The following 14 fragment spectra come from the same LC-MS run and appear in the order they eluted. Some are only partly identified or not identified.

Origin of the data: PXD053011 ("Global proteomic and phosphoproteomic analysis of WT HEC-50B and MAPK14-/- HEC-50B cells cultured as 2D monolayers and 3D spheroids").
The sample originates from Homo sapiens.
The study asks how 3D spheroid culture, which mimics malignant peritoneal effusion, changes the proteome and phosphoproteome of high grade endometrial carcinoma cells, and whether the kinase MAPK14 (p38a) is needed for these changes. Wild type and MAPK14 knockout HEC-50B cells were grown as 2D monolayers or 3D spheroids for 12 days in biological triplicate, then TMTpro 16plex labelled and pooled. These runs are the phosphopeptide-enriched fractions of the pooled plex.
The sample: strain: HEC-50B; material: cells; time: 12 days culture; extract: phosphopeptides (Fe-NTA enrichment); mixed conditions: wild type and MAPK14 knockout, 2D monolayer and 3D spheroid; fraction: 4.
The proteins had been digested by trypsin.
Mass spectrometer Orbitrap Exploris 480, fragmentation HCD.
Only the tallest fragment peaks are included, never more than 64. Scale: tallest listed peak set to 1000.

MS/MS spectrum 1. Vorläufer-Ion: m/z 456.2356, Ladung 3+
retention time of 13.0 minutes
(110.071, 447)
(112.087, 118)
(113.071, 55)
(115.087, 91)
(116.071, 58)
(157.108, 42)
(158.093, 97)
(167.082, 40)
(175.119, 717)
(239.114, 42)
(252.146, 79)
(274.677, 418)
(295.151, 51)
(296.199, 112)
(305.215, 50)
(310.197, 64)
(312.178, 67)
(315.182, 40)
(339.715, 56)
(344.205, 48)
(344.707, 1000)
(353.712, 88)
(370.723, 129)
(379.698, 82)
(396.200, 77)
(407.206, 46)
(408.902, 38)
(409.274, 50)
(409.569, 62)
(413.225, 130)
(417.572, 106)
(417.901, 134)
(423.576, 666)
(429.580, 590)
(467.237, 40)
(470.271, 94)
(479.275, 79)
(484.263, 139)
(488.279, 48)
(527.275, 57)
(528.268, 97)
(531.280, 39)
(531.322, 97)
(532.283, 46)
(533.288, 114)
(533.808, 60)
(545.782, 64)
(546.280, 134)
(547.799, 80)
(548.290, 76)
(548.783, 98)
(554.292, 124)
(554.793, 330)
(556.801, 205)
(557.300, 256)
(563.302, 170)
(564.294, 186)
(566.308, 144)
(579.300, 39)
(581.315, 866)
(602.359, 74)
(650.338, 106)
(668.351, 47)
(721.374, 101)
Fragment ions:
Imm-H 110.071
Imm-R-NH3 112.087
y1-H2O 157.108
y1-NH3 158.093
y1 175.119
int(TH) 239.114
b2++ 274.677
y2-NH3 295.151
cleaved tag 305.215
b3++ 310.197
y2 312.178
b4-H3PO4++ 344.707
y3-NH3 396.200
int(PATH) 407.206
y3 413.225
precursor-H3PO4+++ 423.576
y4-NH3 467.237
b7-H3PO4++ 479.275
y4 484.263
b7++ 528.268
b2-NH3 531.322
y5-H2O 563.302
y5-NH3 564.294
y5 581.315
b3-NH3 602.359
y6-H3PO4 650.338
y7-H3PO4 721.374
Peptide call: [TMTpro]-SRAS[Phospho]PATHR
Match probability: 0.99
PTMs: a TMTpro tag on the N-terminus and phosphorylation on S4
Formula: C47[13C]7H93N18[15N]2O19P
Precursor error: +0.8 ppm
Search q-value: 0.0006

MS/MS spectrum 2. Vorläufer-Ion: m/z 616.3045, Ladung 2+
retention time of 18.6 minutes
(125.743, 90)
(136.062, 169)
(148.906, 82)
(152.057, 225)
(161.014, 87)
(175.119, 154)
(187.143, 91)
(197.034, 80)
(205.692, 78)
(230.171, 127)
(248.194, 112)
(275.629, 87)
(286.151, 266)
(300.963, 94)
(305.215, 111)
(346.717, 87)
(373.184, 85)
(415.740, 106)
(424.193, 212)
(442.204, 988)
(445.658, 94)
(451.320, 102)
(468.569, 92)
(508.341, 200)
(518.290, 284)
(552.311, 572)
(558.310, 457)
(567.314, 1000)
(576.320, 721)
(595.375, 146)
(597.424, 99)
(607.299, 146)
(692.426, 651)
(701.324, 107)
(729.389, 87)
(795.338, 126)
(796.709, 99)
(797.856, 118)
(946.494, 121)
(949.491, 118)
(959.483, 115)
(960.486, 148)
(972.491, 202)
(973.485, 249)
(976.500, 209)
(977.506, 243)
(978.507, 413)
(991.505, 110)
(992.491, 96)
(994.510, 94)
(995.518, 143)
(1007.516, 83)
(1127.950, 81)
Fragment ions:
b2 286.151
cleaved tag 305.215
y4++ 346.717
b3 373.184
b4-H3PO4 442.204
y1 451.320
y2 508.341
precursor-H3PO4++ 567.314
y3 595.375
precursor-H2O++ 607.299
y4 692.426
Peptide call: [Acetyl]-SRSS[Phospho]PSGK[TMTpro]
Match probability: 0.98
PTMs: acetylation on the N-terminus, phosphorylation on S4 and a TMTpro tag on K8
Formula: C41[13C]7H84N13[15N]2O20P
Precursor error: +1.2 ppm
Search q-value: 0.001

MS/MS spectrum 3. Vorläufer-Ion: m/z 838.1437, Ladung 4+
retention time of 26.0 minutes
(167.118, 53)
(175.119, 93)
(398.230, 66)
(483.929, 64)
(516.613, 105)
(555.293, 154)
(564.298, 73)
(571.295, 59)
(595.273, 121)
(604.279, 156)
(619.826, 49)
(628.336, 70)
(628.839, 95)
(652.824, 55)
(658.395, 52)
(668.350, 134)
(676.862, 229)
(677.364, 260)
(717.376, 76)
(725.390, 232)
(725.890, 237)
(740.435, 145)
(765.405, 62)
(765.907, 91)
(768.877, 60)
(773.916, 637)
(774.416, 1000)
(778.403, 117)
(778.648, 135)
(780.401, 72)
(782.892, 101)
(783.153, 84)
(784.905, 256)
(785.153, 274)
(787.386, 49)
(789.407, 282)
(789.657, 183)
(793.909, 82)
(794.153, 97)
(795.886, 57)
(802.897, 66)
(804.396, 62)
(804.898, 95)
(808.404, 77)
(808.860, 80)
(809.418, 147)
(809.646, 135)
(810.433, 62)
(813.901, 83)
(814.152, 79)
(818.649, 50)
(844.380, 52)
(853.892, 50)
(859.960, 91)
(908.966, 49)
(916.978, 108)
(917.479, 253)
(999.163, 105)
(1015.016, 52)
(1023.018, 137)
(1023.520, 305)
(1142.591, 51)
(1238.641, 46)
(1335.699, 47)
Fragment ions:
y1 175.119
b4-H3PO4++ 398.230
y13+++ 483.929
y10-NH3++ 571.295
b8-H3PO4++ 604.279
y11-NH3++ 619.826
y11++ 628.336
y11++ isotope 628.839
b3-H3PO4 658.395
y12-NH3++ 668.350
y12++ 676.862
y12++ isotope 677.364
y13++ 725.390
y13++ isotope 725.890
y14-NH3++ 765.405
y14-NH3++ isotope 765.907
y14++ 773.916
y14++ isotope 774.416
y7 808.404
y16++ 859.960
y17++ 916.978
y19++ 1023.018
y19++ isotope 1023.520
y11-NH3 1238.641
y12-NH3 1335.699
Peptide call: [TMTpro]-QRS[Phospho]HSGTS[Phospho]PDNTAPPPPPPRPQPSHSR
Match probability: 0.75
Not ruled out: [TMTpro]-QRS[Phospho]HS[Phospho]GTSPDNTAPPPPPPRPQPSHSR (0.10)
Positional isomers that this scan does not fully resolve.

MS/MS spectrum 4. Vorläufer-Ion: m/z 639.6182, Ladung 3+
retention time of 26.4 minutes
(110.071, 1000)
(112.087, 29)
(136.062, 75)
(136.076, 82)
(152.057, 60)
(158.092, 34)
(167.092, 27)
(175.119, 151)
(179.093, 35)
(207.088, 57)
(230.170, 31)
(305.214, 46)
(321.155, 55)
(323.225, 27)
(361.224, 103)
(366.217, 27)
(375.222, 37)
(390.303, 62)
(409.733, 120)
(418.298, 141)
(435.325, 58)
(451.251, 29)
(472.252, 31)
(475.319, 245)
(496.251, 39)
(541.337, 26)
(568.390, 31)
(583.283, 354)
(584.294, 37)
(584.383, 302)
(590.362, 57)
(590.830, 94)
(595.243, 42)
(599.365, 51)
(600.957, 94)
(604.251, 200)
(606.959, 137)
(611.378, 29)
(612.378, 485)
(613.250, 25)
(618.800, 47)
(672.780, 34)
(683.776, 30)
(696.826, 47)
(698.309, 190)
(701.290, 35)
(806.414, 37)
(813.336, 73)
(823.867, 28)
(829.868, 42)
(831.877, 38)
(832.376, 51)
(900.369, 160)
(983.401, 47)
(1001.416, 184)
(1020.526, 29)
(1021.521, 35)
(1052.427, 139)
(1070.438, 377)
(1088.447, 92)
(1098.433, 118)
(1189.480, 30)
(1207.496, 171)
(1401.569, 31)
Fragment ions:
Imm-H 110.071
Imm-R-NH3 112.087
Imm-Y 136.076
y1-NH3 158.092
y1 175.119
cleaved tag 305.214
y2-NH3 321.155
b4-H2O++ 366.217
b4++ 375.222
a1 390.303
b5-H3PO4++ 409.733
b1 418.298
b2 475.319
y4 496.251
y5 583.283
a3 584.383
y11-H3PO4++ 604.251
precursor-H3PO4+++ 606.959
b3 612.378
b9-H3PO4++ 618.800
y12-H3PO4++ 672.780
y6 698.309
y13-H3PO4++ 701.290
y7 813.336
y8 900.369
y9-H2O 983.401
y9 1001.416
y10-H3PO4 1070.438
y11-H3PO4 1207.496
y13-H3PO4 1401.569
Peptide call: [TMTpro]-IGHHS[Phospho]TSDDSSAYR
Match probability: 0.98
PTMs: a TMTpro tag on the N-terminus and phosphorylation on S5
Formula: C70[13C]7H119N22[15N]2O31P
Precursor error: -3.1 ppm
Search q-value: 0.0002

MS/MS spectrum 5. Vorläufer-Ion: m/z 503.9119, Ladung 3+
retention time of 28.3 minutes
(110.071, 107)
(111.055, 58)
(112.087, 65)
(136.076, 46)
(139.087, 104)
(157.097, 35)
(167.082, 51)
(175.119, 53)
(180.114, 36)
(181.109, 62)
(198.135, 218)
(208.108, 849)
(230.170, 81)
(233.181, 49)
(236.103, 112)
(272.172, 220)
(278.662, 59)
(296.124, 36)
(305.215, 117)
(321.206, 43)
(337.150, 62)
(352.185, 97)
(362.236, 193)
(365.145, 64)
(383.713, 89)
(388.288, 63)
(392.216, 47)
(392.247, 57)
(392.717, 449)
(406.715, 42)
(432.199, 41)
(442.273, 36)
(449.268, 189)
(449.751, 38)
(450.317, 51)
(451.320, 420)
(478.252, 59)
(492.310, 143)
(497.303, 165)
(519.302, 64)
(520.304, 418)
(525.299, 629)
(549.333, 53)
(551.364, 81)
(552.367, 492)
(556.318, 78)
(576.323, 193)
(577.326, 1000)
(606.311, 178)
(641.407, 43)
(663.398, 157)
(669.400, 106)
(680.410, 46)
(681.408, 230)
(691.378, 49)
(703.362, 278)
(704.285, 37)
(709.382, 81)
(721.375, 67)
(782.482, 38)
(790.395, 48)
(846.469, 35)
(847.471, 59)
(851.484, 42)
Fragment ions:
Imm-H 110.071
Imm-R-NH3 112.087
Imm-Y 136.076
y1 175.119
y2 272.172
cleaved tag 305.215
y7-H3PO4++ 352.185
b1 362.236
y4-H3PO4 478.252
a2 497.303
b2 525.299
y6-H3PO4 606.311
b4-H2O 691.378
y7-H3PO4 703.362
y6 704.285
b4 709.382
y8-H3PO4 790.395
Peptide call: [TMTpro]-GYPSPGAHS[Phospho]PR
Match probability: 0.99
PTMs: a TMTpro tag on the N-terminus and phosphorylation on S9
Formula: C57[13C]7H98N17[15N]2O21P
Precursor error: +2.7 ppm
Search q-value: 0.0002

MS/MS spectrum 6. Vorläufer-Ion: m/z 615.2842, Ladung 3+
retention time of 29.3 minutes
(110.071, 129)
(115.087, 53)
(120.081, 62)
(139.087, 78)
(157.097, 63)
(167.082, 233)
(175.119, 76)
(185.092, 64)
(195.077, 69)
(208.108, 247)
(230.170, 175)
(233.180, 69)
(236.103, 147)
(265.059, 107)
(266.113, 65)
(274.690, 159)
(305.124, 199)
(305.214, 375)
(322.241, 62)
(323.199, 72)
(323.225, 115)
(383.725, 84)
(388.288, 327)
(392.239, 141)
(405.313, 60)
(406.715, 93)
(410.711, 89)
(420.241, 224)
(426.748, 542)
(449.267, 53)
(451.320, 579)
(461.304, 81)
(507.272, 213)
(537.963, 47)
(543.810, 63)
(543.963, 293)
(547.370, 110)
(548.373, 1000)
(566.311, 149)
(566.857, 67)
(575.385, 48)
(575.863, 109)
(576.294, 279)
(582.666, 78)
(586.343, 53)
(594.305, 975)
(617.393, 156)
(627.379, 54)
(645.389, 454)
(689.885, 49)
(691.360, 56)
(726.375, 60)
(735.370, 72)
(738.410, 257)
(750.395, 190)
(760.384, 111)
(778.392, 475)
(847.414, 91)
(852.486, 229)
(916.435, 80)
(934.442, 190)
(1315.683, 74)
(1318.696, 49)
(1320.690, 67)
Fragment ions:
int(SP-CO) 157.097
int(SP-H2O) 167.082
int(SP) 185.092
int(S[Phospho]P) 265.059
y2++ 274.690
cleaved tag 305.214
y4++ 406.715
b1 420.241
y1 451.320
b2 507.272
y2 548.373
a3 566.311
b3-H2O 576.294
b3 594.305
y3-H3PO4 617.393
b4 691.360
a5 750.395
b5-H2O 760.384
b5 778.392
b6-H2O 847.414
b7-H3PO4 934.442
Peptide call: [TMTpro]-DSSPSSS[Phospho]PS[Phospho]PK[TMTpro]
Match probability: 0.85
Not ruled out: [TMTpro]-DSSPSS[Phospho]SPS[Phospho]PK[TMTpro] (0.10)
Positional isomers that this scan does not fully resolve.
PTMs: a TMTpro tag on the N-terminus, phosphorylation on S7, phosphorylation on S9 and a TMTpro tag on K11
Formula: C59[13C]14H122N14[15N]4O32P2
Precursor error: +0.5 ppm

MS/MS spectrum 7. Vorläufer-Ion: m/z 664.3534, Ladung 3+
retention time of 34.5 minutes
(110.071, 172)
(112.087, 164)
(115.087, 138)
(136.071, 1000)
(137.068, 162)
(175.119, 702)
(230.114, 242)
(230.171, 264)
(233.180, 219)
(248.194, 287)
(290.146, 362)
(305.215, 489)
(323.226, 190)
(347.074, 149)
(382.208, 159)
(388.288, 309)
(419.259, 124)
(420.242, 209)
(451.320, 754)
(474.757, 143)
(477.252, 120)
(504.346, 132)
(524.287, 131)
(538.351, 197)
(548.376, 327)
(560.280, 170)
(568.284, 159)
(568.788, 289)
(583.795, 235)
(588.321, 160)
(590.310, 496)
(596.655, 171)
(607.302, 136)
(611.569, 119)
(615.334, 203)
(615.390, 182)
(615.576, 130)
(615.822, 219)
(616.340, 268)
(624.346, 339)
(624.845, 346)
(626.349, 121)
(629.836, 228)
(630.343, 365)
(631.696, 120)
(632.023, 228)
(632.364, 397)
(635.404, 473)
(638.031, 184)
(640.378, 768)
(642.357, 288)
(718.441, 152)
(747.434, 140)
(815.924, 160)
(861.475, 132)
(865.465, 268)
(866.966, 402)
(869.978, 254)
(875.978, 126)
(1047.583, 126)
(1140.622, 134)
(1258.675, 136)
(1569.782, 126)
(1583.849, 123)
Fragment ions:
Imm-R-NH3 112.087
cleaved tag 305.215
y1 451.320
b6++ 474.757
b7++ 524.287
y2 538.351
b8++ 588.321
b3-NH3 616.340
b9-H3PO4++ 629.836
precursor-H3PO4+++ 631.696
y3 635.404
y4-H3PO4 718.441
b5 861.475
b7 1047.583
b9-H3PO4 1258.675
Peptide call: [TMTpro]-GRDVESVQT[Phospho]PSK[TMTpro]
Match probability: 0.99
PTMs: a TMTpro tag on the N-terminus, phosphorylation on T9 and a TMTpro tag on K12
Formula: C69[13C]14H142N19[15N]4O30P
Precursor error: +0.1 ppm
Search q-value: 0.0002

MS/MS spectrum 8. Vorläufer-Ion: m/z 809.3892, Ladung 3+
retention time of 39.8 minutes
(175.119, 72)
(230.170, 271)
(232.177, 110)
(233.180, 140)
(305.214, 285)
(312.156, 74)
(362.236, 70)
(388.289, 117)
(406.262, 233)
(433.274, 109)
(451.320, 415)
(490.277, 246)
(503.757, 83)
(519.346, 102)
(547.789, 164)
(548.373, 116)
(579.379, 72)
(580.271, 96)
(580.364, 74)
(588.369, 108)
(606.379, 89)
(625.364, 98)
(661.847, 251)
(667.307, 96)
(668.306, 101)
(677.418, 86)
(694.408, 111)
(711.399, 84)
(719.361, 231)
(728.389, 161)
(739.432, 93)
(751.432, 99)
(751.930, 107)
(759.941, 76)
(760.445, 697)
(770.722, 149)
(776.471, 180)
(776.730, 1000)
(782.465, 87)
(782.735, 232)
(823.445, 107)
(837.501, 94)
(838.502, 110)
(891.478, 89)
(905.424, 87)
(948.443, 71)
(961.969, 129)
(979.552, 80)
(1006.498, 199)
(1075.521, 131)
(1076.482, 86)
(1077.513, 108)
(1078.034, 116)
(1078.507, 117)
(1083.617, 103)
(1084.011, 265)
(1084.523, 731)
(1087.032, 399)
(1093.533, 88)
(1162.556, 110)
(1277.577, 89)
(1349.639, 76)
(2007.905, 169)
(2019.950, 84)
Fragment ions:
cleaved tag 305.214
b1 406.262
y1 451.320
y5++ 490.277
b2 519.346
y6++ 547.789
y2 580.364
b3-H2O 588.369
b3 606.379
y8++ 661.847
y3 694.408
y9++ 719.361
precursor-H3PO4+++ 776.730
y4 823.445
b6-H3PO4 891.478
y13-H3PO4++ 905.424
y14-H3PO4++ 961.969
y5 979.552
b7-H3PO4 1006.498
b10-H3PO4 1349.639
Peptide call: [TMTpro]-TLSTS[Phospho]DDVEDRENEK[TMTpro]
Match probability: 0.55
Not ruled out: [TMTpro]-TLST[Phospho]SDDVEDRENEK[TMTpro] (0.35); [TMTpro]-TLS[Phospho]TSDDVEDRENEK[TMTpro] (0.05)
Positional isomers that this scan does not fully resolve.

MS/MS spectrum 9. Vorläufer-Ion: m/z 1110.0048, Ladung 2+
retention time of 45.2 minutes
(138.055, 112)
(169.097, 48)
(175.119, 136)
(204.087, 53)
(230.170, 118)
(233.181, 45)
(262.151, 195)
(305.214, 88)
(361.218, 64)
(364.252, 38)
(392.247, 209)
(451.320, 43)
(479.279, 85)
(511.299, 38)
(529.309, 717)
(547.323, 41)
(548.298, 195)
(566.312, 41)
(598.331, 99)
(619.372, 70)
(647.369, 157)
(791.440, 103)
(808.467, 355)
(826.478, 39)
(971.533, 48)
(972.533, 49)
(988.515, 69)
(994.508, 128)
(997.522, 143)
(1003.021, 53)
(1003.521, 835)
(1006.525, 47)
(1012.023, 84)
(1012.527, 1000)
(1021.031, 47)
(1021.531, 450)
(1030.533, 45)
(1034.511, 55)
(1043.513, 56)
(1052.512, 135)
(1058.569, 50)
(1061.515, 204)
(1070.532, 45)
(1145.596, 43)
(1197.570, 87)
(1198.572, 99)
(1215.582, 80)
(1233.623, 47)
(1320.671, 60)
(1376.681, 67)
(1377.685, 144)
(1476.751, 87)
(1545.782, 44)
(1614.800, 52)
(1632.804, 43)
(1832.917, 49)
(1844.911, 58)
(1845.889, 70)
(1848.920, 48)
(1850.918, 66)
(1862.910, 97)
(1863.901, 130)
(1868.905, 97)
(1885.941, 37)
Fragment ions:
y1 175.119
y2 262.151
cleaved tag 305.214
y3 361.218
a1 364.252
b1 392.247
b2 479.279
y5-H2O 511.299
y5 529.309
b3-H3PO4 548.298
y6-H3PO4 598.331
b4-H3PO4 647.369
y8-H3PO4 808.467
y9-H3PO4 971.533
y9-H3PO4 isotope 972.533
b9-H3PO4 1052.512
y10-H3PO4 1058.569
y11-H3PO4 1145.596
b10-H3PO4 1215.582
y14-H3PO4 1376.681
Peptide call: [TMTpro]-SSS[Phospho]VGSSSSYPIS[Phospho]PAVSR
Match probability: 0.65
Not ruled out: [TMTpro]-SSSVGS[Phospho]SSSYPIS[Phospho]PAVSR (0.15); [TMTpro]-SSSVGSS[Phospho]SSYPIS[Phospho]PAVSR (0.10)
Positional isomers that this scan does not fully resolve.

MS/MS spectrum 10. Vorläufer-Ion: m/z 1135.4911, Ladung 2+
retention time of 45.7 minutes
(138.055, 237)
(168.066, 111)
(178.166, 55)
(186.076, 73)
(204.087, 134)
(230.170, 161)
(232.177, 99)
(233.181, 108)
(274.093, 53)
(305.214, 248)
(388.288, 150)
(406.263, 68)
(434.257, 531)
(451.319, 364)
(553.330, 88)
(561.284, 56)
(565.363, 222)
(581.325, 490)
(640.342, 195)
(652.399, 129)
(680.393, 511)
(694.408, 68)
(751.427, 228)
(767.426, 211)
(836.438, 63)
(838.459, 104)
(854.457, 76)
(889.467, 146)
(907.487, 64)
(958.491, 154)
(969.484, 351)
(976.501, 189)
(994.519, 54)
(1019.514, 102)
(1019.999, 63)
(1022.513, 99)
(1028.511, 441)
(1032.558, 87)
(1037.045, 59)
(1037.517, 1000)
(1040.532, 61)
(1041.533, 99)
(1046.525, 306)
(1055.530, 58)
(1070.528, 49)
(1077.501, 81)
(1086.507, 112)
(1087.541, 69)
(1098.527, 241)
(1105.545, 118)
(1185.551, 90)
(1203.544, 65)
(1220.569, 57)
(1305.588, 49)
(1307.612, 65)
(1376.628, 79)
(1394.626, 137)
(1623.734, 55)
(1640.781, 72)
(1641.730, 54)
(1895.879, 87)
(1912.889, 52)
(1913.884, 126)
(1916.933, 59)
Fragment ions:
cleaved tag 305.214
a1 406.263
b1 434.257
y1 451.319
a2 553.330
y2 565.363
b2 581.325
a3 652.399
b3 680.393
y3 694.408
y4 751.427
b4 767.426
y5 838.459
b5 854.457
y6-H3PO4 907.487
b6 969.484
a7 1070.528
precursor-H3PO4++ 1086.507
b7 1098.527
Peptide call: [TMTpro]-EFVSSDES[Phospho]S[Phospho]SGENK[TMTpro]
Match probability: 0.95
PTMs: a TMTpro tag on the N-terminus, phosphorylation on S8, phosphorylation on S9 and a TMTpro tag on K14
Formula: C76[13C]14H144N18[15N]4O41P2
Precursor error: -0.4 ppm

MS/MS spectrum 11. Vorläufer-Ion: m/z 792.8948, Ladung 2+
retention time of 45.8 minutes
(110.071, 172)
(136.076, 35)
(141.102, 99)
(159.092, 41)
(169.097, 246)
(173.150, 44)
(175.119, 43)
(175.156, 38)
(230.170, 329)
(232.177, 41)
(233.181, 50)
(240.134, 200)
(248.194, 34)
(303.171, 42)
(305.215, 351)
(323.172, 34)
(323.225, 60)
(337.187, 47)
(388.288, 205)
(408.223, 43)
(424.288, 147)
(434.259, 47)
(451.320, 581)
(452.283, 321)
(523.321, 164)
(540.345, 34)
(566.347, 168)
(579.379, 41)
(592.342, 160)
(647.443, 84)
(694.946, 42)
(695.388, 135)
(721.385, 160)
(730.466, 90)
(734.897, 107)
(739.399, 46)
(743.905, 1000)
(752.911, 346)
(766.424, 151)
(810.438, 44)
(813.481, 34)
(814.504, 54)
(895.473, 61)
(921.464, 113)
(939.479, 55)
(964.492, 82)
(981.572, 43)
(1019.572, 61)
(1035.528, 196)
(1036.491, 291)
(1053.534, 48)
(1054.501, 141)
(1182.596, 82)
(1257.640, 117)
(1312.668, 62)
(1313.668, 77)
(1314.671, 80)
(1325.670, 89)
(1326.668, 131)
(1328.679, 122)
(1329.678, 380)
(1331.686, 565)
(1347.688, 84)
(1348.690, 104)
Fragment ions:
cleaved tag 305.215
a1 424.288
y1 451.320
b1 452.283
b2 523.321
y2 566.347
b3-H3PO4 592.342
y3 695.388
b4-H3PO4 721.385
precursor-H3PO4++ 743.905
y4 766.424
y5 895.473
b6-H3PO4 921.464
y6-H3PO4 964.492
y7-H3PO4 1035.528
b7-H3PO4 1036.491
Peptide call: [TMTpro]-FAS[Phospho]EAEDK[TMTpro]
Match probability: 0.99
PTMs: a TMTpro tag on the N-terminus, phosphorylation on S3 and a TMTpro tag on K8
Formula: C54[13C]14H108N11[15N]4O25P
Precursor error: +1.3 ppm
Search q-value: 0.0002

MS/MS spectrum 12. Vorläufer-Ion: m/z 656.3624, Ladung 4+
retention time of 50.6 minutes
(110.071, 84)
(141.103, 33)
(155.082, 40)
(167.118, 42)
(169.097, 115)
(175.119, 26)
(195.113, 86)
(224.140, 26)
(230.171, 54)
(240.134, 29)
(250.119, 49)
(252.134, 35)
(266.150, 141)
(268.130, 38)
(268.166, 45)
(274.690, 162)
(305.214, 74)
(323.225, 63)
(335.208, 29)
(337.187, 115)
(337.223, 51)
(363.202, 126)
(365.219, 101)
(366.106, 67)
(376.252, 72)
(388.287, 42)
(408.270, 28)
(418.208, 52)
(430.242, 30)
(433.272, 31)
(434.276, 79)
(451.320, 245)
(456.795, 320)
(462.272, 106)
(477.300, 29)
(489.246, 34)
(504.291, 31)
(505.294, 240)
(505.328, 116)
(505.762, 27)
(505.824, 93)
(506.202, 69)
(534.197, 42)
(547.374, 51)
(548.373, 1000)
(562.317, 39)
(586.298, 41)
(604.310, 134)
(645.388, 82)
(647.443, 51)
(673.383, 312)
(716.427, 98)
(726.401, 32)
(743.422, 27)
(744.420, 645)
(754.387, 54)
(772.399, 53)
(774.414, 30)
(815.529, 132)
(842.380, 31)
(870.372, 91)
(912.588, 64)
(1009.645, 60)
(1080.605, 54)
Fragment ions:
int(PA-CO) 141.103
int(PP-CO) 167.118
int(PA) 169.097
int(PP) 195.113
int(PAA) 240.134
int(APP) 266.150
int(PAV) 268.166
y2++ 274.690
cleaved tag 305.214
int(PAAP) 337.187
int(PAPP) 363.202
int(PPAV) 365.219
int(PST[Phospho]) 366.106
b1 376.252
y5++ 408.270
y1 451.320
y6++ 456.795
int(PPPAV) 462.272
a2 477.300
b2 505.294
int(PST[Phospho]PA) 534.197
y2 548.373
a4 645.388
y3 647.443
b4 673.383
a5 716.427
b5 744.420
y5 815.529
y6 912.588
y7 1009.645
b9 1080.605
Peptide call: [TMTpro]-AEPAAPPAAPST[Phospho]PAPPPAVPK[TMTpro]
Match probability: 0.70
Not ruled out: [TMTpro]-AEPAAPPAAPS[Phospho]TPAPPPAVPK[TMTpro] (0.30)
Positional isomers that this scan does not fully resolve.

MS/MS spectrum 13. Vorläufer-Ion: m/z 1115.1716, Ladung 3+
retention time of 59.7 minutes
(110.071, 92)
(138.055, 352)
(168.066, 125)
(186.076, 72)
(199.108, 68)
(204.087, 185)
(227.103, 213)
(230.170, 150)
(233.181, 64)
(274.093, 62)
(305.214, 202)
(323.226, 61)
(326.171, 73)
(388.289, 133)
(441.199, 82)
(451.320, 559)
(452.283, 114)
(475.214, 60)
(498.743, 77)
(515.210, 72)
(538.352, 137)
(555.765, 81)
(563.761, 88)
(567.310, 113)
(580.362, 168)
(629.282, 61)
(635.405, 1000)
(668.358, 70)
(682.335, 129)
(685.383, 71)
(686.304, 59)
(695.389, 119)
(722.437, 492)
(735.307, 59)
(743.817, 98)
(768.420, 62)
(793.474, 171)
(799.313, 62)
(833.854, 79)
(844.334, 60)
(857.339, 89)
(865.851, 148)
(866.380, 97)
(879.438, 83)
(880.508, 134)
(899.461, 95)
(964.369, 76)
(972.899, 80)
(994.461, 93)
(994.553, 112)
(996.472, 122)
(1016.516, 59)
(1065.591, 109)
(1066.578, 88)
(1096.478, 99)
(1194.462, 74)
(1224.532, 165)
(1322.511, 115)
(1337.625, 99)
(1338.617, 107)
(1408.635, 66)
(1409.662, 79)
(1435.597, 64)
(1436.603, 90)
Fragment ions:
cleaved tag 305.214
y1 451.320
b1 452.283
y2 538.352
b2 567.310
y3 635.405
b3 682.335
y4 722.437
y5 793.474
b5-H3PO4 866.380
y6 880.508
b5 964.369
y7 994.553
y8 1065.591
b7-H3PO4 1096.478
b7 1194.462
b8-H3PO4 1224.532
b8 1322.511
b9-H3PO4 1337.625
b9-H3PO4 isotope 1338.617
b9 1435.597
b9 isotope 1436.603
Peptide call: [TMTpro]-FDDS[Phospho]DTEQIAEEGDDNLANSASPSK[TMTpro]
Match probability: 0.95
Not ruled out: [TMTpro]-FDDSDT[Phospho]EQIAEEGDDNLANSASPSK[TMTpro] (0.05)
Positional isomers that this scan does not fully resolve.
PTMs: a TMTpro tag on the N-terminus, phosphorylation on S4 and a TMTpro tag on K25
Formula: C123[13C]14H214N31[15N]4O59P
Precursor error: +0.6 ppm
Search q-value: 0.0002

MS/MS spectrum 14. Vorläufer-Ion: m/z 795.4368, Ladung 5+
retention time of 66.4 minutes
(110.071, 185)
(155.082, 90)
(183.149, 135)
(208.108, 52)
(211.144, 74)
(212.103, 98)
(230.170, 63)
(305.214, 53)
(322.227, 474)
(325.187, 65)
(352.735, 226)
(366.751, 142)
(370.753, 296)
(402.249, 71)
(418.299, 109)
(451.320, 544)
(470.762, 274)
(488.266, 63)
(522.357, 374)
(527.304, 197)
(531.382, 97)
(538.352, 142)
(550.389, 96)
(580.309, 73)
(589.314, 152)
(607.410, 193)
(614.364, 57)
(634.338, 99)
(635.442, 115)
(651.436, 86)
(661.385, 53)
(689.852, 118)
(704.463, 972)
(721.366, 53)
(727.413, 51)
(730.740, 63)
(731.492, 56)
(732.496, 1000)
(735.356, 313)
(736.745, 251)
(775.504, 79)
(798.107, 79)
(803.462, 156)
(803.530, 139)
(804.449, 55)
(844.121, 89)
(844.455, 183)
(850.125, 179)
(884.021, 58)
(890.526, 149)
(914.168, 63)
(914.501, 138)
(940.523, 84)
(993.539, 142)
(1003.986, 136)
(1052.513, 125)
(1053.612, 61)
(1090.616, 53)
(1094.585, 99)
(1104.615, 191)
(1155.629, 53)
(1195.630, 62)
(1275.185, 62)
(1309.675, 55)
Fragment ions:
Imm-H 110.071
cleaved tag 305.214
int(APGV) 325.187
y4++ 352.735
b1 418.299
y1 451.320
b7++ 470.762
b8++ 527.304
y2 550.389
y3 607.410
b4 661.385
y4 704.463
b18+++ 736.745
y5 775.504
b20+++ 798.107
b6 803.462
b14++ 884.021
b7 940.523
b18++ 1104.615
Peptide call: [TMTpro]-LGGEAAHLPHLRPLPESQPSSS[Phospho]PLLQTAPGVK[TMTpro]
Match probability: 0.50
Not ruled out: [TMTpro]-LGGEAAHLPHLRPLPESQPSS[Phospho]SPLLQTAPGVK[TMTpro] (0.15); [TMTpro]-LGGEAAHLPHLRPLPESQPS[Phospho]SSPLLQTAPGVK[TMTpro] (0.10); [TMTpro]-LGGEAAHLPHLRPLPESQPSSSPLLQT[Phospho]APGVK[TMTpro] (0.10)
Positional isomers that this scan does not fully resolve.